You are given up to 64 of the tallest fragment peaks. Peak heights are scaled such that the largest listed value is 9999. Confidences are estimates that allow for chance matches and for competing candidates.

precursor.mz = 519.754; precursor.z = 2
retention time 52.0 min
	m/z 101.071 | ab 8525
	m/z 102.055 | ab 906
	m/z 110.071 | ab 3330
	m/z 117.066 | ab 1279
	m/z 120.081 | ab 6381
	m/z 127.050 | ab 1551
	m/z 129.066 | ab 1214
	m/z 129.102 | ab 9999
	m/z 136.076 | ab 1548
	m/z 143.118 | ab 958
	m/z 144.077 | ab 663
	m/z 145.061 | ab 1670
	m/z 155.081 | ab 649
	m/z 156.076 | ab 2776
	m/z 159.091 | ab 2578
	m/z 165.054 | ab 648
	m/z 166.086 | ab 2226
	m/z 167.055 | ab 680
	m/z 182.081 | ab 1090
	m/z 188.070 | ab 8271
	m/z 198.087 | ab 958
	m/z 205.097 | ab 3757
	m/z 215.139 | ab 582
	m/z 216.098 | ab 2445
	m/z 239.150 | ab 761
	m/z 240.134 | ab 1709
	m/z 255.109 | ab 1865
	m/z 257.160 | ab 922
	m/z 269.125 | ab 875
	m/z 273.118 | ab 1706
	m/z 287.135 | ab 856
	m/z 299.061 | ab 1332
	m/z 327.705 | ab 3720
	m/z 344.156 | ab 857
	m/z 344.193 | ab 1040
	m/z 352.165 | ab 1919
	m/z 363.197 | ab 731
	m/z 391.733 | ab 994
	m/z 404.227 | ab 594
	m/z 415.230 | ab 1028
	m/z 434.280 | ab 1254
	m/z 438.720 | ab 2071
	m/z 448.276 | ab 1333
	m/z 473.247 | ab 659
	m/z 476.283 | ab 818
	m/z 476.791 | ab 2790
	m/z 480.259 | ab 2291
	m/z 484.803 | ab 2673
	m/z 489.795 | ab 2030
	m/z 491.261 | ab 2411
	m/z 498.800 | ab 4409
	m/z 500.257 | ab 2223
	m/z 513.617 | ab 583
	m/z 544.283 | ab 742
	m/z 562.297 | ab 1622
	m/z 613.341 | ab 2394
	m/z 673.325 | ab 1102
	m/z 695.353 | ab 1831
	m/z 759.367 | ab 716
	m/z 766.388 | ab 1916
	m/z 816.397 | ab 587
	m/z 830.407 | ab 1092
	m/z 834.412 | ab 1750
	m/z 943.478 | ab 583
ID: GSQASQKFW
How sure: 0.99
Bonds covered: 6 of 8 | Protein's organism: Homo sapiens | Neutral mass: 1037.493 Da
Ions assigned: 205.097 y(1); 352.165 y(2); 480.259 y(3); 695.353 y(5); 766.388 y(6); 145.061 b(2); 273.118 b(3); 344.156 b(4); 834.412 b(8); 438.720 y(7)-H2O 2+; 127.050 b(2)-H2O; 255.109 b(3)-H2O; 816.397 b(8)-H2O; 117.066 a(2); 269.125 int(SQA-H2O); 287.135 int(SQA); 344.193 int(SQK); 404.227 int(QKF); 415.230 int(ASQK); 491.261 int(SQKF); 101.071 Imm-Q; 120.081 Imm-F; 159.091 Imm-W

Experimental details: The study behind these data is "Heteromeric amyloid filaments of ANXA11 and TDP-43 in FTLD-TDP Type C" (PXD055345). Organism of origin: Homo sapiens. The sample: material: prefrontal cortex, sarkosyl-insoluble filament extract; clinical group: FTLD-TDP type C; extract: sarkosyl-insoluble, chymotrypsin digest; fraction: 4. Proteins were digested with chymotrypsin. Acquisition: HCD on Q Exactive Plus.